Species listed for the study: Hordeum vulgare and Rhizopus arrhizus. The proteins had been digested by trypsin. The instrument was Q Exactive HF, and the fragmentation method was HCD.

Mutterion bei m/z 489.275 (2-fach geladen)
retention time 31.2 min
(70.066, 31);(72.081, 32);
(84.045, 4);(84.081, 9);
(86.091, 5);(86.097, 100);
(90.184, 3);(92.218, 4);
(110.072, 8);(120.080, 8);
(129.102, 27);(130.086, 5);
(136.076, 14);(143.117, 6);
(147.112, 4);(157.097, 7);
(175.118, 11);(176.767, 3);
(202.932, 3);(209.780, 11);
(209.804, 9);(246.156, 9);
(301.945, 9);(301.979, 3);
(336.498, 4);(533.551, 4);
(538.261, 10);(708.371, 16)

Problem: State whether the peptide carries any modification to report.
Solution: None to report.

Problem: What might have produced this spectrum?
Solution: GVLGIYEAR (confidence 98%)

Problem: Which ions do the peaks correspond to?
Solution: 72.081: V immonium, 84.045: E-H2O immonium, 86.097: L/I immonium, 129.102: a2, 136.076: Y immonium, 157.097: b2, 175.118: y1, 246.156: y2, 538.261: y4, 708.371: y6

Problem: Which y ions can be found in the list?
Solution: y1, y2, y4 and y6.